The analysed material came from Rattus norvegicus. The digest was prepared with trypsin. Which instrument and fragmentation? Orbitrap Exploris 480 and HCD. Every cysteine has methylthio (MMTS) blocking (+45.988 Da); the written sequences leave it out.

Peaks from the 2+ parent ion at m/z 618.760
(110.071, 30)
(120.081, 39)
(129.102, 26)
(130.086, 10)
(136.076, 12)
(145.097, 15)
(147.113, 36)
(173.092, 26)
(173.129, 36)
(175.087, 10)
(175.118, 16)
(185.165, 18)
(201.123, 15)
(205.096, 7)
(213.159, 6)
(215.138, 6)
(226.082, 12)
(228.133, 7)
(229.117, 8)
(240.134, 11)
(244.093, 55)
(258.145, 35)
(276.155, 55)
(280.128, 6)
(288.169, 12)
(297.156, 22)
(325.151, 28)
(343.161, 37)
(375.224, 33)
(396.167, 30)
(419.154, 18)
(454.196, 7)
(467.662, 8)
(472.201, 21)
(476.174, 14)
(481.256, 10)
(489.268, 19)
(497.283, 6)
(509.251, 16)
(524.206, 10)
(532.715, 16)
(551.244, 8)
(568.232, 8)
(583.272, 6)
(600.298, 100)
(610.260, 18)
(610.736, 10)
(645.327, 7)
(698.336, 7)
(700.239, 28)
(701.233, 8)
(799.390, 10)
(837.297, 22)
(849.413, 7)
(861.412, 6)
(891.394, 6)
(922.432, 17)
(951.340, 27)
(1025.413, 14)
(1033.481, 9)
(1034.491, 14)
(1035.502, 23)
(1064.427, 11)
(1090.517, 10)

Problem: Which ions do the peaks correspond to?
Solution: 175.118 = y1, 551.244 = y4, 700.239 = y5, 837.297 = y6, 419.154 = y6 2+, 951.340 = y7, 476.174 = y7 2+, 1064.427 = y8, 532.715 = y8 2+, 568.232 = y9 2+, 173.092 = b2, 467.662 = y7-NH3 2+, 524.206 = y8-NH3 2+, 145.097 = a2, 110.071 = imm(H)

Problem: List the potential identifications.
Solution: TALNHCNLCR - 99%

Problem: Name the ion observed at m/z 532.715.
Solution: For m/z 532.715, the assignment is y8 2+: the last 8 residues (LNHCNLCR), charge 2+.

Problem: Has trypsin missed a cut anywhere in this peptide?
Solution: No, none.

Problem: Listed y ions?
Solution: y1, y4, y5, y6, y7, y8 and y9.